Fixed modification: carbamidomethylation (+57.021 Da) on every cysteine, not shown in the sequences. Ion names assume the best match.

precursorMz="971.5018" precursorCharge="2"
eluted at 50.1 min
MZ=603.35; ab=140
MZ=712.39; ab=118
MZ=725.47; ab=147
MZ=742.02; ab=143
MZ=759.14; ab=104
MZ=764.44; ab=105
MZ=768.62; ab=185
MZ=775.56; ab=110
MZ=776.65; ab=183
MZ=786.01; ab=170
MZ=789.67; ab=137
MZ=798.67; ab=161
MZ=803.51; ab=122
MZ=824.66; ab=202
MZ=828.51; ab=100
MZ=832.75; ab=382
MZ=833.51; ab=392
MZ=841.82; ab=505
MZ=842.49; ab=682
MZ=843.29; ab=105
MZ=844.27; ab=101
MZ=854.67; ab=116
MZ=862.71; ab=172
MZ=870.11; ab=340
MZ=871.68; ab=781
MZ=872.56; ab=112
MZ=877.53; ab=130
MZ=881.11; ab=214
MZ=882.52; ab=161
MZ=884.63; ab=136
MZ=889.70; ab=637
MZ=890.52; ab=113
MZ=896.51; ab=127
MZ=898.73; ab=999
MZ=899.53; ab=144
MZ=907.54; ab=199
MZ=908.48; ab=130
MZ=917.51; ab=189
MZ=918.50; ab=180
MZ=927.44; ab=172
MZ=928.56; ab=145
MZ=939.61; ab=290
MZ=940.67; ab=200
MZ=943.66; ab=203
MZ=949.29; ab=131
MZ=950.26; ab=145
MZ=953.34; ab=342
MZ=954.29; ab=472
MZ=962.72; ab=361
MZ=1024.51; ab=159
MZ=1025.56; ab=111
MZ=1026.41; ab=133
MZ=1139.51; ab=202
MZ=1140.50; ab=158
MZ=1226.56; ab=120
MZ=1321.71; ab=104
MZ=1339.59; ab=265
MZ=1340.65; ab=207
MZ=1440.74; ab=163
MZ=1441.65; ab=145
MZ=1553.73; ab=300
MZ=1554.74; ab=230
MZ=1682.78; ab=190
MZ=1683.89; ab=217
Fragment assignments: 603.35 y5; 803.51 y7 +SL; 871.68 y15(2+); 764.44 b7; 877.53 b8 +L; 1024.51 b9 +F; 1139.51 b10 +D; 1226.56 b11 +S; 1339.59 b12 +L; 1440.74 b13 +T; 1553.73 b14 +L; 1682.78 b15 +E; 841.82 b15(2+); 898.73 b16(2+) +L; 1321.71 b12-18; 962.72 p-18(2+); 1025.56 b9+i; 1140.50 b10+i; 1340.65 b12+i; 1441.65 b13+i; 1554.74 b14+i; 1683.89 b15+i
Proposed sequence: LSPNQSHLFDSLTLELQ (secure, 99%)
Theoretical neutral mass: 1940.9844 Da
Cleavages seen: 11 of 16
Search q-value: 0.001
Order not shown by the fragments: L1-S2, P3-H7

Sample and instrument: Sample conditions: run type: standard; material: synthetic tryptic peptide pool. Fragmentation: CID; instrument: Orbitrap Fusion ETD. Fragments were measured at unit resolution, so match them within 0.5 m/z. Sample: chemically synthesised peptides.